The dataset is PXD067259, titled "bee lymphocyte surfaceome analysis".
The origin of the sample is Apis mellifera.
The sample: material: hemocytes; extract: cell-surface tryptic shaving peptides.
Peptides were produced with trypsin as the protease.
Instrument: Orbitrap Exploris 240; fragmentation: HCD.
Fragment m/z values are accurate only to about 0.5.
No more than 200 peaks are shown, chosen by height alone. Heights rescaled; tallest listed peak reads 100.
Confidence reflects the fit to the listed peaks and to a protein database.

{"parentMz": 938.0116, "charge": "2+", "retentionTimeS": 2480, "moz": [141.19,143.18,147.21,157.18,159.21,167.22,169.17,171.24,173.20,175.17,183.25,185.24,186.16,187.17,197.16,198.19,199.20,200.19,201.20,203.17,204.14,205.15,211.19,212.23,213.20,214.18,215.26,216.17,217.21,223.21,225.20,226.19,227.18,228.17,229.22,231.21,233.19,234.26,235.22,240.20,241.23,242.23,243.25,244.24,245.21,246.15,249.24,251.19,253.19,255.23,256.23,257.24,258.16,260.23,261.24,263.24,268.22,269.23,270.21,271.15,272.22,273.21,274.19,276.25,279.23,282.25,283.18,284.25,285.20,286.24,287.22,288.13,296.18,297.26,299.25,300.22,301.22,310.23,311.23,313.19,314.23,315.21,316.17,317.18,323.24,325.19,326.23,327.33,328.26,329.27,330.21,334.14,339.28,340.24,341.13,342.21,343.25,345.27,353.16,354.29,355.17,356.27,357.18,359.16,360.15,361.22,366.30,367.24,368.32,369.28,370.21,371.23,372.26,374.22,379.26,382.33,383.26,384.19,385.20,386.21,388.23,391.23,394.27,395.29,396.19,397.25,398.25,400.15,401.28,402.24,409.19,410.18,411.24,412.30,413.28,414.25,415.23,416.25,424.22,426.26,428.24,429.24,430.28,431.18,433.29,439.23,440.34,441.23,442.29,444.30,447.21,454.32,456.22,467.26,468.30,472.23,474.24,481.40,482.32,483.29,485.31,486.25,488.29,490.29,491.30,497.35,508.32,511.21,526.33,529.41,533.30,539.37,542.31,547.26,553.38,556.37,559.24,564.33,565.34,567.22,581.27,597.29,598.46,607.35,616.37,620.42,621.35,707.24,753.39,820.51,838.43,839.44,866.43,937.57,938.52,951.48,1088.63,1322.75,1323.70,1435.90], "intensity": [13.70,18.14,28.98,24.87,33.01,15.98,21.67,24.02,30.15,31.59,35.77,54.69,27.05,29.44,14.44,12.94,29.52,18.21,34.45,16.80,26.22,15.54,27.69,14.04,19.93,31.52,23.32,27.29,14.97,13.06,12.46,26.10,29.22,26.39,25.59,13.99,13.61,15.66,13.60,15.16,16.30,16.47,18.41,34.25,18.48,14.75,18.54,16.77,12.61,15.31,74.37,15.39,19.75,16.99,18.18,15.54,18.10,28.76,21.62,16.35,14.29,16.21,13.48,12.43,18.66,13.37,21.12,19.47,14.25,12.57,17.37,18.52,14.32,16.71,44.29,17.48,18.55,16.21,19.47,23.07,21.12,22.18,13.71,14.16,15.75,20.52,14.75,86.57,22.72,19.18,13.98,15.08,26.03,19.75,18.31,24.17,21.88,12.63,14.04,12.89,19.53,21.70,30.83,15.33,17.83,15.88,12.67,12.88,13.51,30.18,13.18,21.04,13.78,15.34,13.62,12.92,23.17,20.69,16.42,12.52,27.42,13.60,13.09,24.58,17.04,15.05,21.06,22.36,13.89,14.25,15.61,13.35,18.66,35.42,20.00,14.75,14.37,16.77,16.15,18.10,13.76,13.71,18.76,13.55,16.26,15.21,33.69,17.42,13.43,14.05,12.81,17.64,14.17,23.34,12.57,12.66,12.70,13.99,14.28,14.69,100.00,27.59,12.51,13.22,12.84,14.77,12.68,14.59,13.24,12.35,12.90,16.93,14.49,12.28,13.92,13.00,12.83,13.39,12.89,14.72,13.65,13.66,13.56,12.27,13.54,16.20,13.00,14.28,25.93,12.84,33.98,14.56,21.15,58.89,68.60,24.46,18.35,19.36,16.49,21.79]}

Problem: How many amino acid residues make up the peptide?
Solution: It has 19 residues.

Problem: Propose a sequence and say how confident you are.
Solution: LAAAILGGVDQIHMPPGSK (99%)

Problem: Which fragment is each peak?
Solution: y1 (147.21) | a2 (157.18) | b2-H2O (167.22) | b2 (185.24) | y2 (234.26) | b3 (256.23) | a4 (299.25) | b4 (327.33) | y4-NH3 (371.23) | y4 (388.23) | b5 (440.34) | y5 (485.31) | y5+i (486.25) | b6 (553.38) | y6 (616.37) | y7 (753.39) | y8 (866.43) | y13 (1322.75) | y13+i (1323.70) | y14 (1435.90)